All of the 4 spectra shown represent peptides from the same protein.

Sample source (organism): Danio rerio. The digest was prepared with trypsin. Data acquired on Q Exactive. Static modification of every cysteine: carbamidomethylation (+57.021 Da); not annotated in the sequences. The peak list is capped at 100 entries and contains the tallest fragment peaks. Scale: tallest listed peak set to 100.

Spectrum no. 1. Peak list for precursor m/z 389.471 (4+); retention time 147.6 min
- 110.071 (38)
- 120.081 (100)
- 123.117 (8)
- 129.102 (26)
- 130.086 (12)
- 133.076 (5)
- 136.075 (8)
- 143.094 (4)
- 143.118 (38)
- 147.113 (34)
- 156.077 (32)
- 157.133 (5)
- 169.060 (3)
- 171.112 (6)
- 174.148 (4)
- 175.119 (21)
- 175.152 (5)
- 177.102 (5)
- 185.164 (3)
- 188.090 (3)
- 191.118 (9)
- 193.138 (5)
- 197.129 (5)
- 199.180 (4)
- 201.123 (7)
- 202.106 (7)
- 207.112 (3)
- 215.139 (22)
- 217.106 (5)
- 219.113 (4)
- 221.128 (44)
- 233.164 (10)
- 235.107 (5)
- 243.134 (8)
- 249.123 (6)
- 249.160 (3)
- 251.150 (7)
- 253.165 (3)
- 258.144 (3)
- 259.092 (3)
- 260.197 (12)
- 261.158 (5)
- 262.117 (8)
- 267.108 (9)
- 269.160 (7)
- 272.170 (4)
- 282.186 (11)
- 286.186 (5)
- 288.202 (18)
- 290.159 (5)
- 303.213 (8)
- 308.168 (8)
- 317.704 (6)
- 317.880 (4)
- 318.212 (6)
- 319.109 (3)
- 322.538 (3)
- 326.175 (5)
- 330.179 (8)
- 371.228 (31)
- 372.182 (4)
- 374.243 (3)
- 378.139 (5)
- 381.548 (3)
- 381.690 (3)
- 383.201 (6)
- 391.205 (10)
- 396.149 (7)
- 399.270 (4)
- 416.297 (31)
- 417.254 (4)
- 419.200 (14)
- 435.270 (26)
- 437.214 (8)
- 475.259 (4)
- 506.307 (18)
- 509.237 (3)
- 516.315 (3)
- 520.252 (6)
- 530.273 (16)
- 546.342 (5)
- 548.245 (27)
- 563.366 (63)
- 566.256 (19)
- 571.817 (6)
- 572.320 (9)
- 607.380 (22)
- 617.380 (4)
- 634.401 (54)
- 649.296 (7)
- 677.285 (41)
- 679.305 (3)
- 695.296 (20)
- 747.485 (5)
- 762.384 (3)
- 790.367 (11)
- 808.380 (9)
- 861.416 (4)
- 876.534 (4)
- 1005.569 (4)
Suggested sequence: IEGLHEEIAFLRK (firm, 99%)
Annotation:
m/z 110.071: imm H
m/z 120.081: imm F
m/z 129.102: y1-18
m/z 130.086: y1-17
m/z 147.113: y1
m/z 215.139: a2
m/z 243.134: b2
m/z 282.186: y4^2
m/z 286.186: y2-17
m/z 303.213: y2
m/z 308.168: int(GLH)
m/z 317.704: y5^2
m/z 374.243: y6^2
m/z 378.139: int(HEE-18)
m/z 381.548: y9^3
m/z 396.149: int(HEE)
m/z 399.270: y3-17
m/z 416.297: y3
m/z 437.214: int(EGLH)
m/z 509.237: int(LHEE)
m/z 546.342: y4-17
m/z 563.366: y4
m/z 571.817: y9^2
m/z 617.380: y5-17
m/z 634.401: y5
m/z 747.485: y6
m/z 790.367: b7-18
m/z 808.380: b7
m/z 876.534: y7
m/z 1005.569: y8

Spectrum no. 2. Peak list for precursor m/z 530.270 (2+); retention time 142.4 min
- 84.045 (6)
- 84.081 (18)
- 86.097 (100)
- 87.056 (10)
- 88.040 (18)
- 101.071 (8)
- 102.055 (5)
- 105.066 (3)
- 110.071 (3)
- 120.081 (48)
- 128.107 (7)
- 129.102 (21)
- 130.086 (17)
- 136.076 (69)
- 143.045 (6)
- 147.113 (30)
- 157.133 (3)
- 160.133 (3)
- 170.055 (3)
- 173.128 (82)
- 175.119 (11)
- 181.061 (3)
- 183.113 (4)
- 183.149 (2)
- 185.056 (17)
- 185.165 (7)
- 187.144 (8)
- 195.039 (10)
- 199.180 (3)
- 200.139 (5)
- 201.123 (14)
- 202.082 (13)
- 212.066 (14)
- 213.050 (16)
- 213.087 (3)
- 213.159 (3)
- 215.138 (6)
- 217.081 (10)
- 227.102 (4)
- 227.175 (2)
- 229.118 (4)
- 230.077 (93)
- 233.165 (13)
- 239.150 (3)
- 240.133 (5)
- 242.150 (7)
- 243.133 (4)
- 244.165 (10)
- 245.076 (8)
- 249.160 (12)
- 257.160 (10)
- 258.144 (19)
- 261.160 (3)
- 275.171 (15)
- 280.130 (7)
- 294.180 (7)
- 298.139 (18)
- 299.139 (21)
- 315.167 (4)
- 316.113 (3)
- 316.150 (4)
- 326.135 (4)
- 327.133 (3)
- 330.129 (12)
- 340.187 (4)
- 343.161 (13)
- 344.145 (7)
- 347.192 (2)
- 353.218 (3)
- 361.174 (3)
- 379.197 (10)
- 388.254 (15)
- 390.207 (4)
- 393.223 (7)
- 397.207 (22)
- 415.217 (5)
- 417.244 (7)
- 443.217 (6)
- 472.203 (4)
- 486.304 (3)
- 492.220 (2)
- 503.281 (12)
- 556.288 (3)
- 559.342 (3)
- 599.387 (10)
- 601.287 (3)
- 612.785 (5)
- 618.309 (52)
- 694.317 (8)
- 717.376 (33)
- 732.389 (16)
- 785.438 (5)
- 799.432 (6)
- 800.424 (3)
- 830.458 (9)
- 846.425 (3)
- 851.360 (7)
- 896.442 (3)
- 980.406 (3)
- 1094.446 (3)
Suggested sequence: DNLVDDLQK (firm, 99%)
Annotation:
m/z 84.045: imm Q-17
m/z 84.081: imm K-17
m/z 86.097: imm L/I
m/z 87.056: imm N
m/z 88.040: a1
m/z 101.071: imm Q
m/z 129.102: y1-18
m/z 130.086: y1-17
m/z 147.113: y1
m/z 202.082: a2
m/z 212.066: b2-18
m/z 213.050: b2-17
m/z 230.077: b2
m/z 257.160: y2-18
m/z 258.144: y2-17
m/z 275.171: y2
m/z 315.167: a3
m/z 326.135: b3-17
m/z 330.129: int(VDD)
m/z 343.161: b3
m/z 344.145: int(DDL)
m/z 388.254: y3
m/z 472.203: int(DDLQ)
m/z 503.281: y4
m/z 601.287: y5-17
m/z 618.309: y5
m/z 717.376: y6
m/z 830.458: y7

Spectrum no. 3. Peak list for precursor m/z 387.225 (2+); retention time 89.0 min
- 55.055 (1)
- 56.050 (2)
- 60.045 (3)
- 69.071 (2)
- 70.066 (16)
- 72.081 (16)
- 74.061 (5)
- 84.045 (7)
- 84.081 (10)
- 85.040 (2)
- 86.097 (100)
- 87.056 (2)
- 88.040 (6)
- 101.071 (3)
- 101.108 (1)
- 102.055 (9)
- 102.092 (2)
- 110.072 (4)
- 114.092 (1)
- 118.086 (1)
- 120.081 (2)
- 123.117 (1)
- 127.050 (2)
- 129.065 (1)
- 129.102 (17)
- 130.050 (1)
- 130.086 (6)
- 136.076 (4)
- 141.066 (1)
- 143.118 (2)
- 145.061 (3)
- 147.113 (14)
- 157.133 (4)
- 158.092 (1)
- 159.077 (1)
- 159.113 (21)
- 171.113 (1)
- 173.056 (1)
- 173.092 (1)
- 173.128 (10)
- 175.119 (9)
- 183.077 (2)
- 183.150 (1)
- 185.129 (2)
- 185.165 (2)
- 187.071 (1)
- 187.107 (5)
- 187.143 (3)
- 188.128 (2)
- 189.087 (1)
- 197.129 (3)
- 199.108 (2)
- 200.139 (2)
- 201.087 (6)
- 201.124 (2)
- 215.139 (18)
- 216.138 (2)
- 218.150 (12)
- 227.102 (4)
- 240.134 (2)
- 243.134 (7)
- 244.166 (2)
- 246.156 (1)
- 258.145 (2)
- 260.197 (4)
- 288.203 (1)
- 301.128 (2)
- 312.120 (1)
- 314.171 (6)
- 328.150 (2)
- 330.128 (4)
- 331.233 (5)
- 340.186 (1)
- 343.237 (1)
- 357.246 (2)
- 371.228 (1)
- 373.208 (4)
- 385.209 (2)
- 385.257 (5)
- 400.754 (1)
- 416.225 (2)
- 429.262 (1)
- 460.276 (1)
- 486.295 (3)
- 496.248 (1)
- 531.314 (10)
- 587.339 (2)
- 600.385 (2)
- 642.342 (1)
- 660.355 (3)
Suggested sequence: LEAEIAK (firm, 99%)
Annotation:
m/z 84.045: imm E-18
m/z 84.081: imm K-17
m/z 86.097: imm L/I
m/z 101.108: imm K
m/z 102.055: imm E
m/z 129.102: y1-18
m/z 130.086: y1-17
m/z 147.113: y1
m/z 157.133: int(IA-28)
m/z 173.092: int(EA-28)
m/z 183.077: int(EA-18)
m/z 185.129: int(IA)
m/z 200.139: y2-18
m/z 201.087: int(EA)
m/z 201.124: y2-17
m/z 215.139: a2
m/z 218.150: y2
m/z 243.134: b2
m/z 312.120: int(EAE-18)
m/z 314.171: b3
m/z 330.128: int(EAE)
m/z 331.233: y3
m/z 385.209: int(AEIA)
m/z 460.276: y4
m/z 531.314: y5
m/z 642.342: y6-18
m/z 660.355: y6

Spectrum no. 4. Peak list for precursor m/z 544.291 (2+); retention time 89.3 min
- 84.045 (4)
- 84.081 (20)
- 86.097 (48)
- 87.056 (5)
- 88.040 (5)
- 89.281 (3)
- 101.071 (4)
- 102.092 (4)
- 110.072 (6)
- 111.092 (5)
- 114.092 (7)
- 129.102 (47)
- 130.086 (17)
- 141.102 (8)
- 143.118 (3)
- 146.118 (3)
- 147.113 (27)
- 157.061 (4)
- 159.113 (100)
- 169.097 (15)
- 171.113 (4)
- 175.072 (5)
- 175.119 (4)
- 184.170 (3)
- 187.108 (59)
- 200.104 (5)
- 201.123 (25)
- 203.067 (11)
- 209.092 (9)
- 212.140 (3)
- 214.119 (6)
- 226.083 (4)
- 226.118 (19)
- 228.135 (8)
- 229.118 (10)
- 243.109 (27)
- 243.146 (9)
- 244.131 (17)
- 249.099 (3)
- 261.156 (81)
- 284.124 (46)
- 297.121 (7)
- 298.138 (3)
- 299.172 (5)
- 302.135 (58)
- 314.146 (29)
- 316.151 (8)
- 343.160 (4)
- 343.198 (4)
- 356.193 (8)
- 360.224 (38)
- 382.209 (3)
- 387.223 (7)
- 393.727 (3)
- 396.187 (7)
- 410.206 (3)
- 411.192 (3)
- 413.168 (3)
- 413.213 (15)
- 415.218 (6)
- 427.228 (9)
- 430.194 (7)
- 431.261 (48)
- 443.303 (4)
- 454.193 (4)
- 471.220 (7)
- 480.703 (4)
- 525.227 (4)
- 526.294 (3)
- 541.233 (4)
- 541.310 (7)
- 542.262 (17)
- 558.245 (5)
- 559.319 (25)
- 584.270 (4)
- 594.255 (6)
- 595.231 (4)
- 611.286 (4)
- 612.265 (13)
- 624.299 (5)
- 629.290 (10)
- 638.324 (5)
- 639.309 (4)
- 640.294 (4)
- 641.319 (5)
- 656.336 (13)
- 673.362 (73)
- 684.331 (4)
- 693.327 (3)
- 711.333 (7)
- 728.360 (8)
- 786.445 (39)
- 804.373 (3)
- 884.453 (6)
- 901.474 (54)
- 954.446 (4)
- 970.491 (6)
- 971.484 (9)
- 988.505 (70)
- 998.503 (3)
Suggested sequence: VSDLNQAVNK (firm, 99%)
Annotation:
m/z 84.045: imm Q-17
m/z 84.081: imm K-17
m/z 86.097: imm L/I
m/z 87.056: imm N
m/z 88.040: imm D
m/z 101.071: imm Q
m/z 129.102: y1-18
m/z 130.086: y1-17
m/z 143.118: int(AV-28)
m/z 147.113: y1
m/z 159.113: a2
m/z 169.097: b2-18
m/z 171.113: int(AV)
m/z 175.072: int(SD-28)
m/z 187.108: b2
m/z 200.104: int(QA)
m/z 201.123: int(DL-28)
m/z 203.067: int(SD)
m/z 214.119: int(VN)
m/z 228.135: int(LN)
m/z 229.118: int(DL)
m/z 243.109: int(NQ)
m/z 243.146: y2-18
m/z 244.131: y2-17
m/z 261.156: y2
m/z 284.124: b3-18
m/z 298.138: int(SDL-18)
m/z 299.172: int(QAV)
m/z 302.135: b3
m/z 314.146: int(NQA)
m/z 316.151: int(SDL)
m/z 343.160: int(DLN)
m/z 343.198: y3-17
m/z 356.193: int(LNQ)
m/z 360.224: y3
m/z 387.223: a4
m/z 393.727: y7^2
m/z 413.213: int(NQAV)
m/z 415.218: b4
m/z 427.228: int(LNQA)
m/z 430.194: int(SDLN)
m/z 431.261: y4
m/z 471.220: int(DLNQ)
m/z 559.319: y5
m/z 639.309: b6-18
m/z 640.294: b6-17
m/z 656.336: y6-17
m/z 673.362: y6
m/z 711.333: b7-17
m/z 728.360: b7
m/z 786.445: y7
m/z 884.453: y8-17
m/z 901.474: y8
m/z 970.491: y9-18
m/z 971.484: y9-17
m/z 988.505: y9

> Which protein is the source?
Desmin (desma, F1R8W3).

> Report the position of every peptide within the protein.
DNLVDDLQK (175-183), IEGLHEEIAFLRK (223-235), VSDLNQAVNK (294-303), LEAEIAK (364-370).

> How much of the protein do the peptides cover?
Coverage = 39/488 residues = 8%.